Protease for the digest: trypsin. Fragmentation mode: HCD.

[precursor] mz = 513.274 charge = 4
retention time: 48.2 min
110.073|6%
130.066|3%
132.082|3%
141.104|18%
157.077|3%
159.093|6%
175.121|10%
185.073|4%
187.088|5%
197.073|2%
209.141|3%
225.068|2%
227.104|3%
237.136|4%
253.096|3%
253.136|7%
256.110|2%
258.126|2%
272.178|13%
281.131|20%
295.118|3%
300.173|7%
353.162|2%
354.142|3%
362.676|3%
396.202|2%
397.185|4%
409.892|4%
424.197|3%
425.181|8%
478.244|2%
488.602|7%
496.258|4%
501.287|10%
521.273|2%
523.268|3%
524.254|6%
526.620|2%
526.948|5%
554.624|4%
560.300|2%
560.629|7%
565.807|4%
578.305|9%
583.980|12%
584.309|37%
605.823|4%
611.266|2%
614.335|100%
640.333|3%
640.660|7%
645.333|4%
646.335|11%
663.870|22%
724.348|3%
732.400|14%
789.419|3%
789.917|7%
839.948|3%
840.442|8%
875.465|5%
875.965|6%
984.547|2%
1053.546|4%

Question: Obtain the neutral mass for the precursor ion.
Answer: (m/z − 1.00728) × 4 = 2049.067 Da.

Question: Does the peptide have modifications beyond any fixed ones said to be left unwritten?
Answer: Yes, list deamidation on N5.

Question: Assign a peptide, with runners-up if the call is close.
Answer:
  LWATN(+0.98)HVPEMVRPTLER: confident, 99%

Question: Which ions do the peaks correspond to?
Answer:
ion	m/z
Imm-H	110.073
Imm-W	159.093
y1	175.121
HV-CO internal	209.141
PE internal	227.104
HV internal	237.136
N(+0.98)H internal	253.096
WA internal	258.126
a2	272.178
b2	300.173
TN(+0.98)H internal	354.142
b6^2	362.676
y10^3	409.892
ATN(+0.98)H internal	425.181
y12^3	488.602
y8^2	501.287
y13^3	526.948
y14^3	560.629
y9^2	565.807
y15^3	584.309
y10-NH3^2	605.823
y10^2	614.335
y16^3	646.335
y11^2	663.870
b6	724.348
y12^2	732.400
y13^2	789.917
y14^2	840.442
y15^2	875.965
y8-NH3	984.547

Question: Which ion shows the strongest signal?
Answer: What appears at m/z 614.335 is y10^2, namely the last 10 residues (PEMVRPTLER), charge 2+.

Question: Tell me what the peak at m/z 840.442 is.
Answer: The peak at m/z 840.442 comes from y14^2, that is, the last 14 residues (TNHVPEMVRPTLER), charge 2+.

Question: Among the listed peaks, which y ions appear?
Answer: y1, y8, y9, y10, y11, y12, y13, y14, y15 and y16.

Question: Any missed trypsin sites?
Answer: Missed cleavages: none.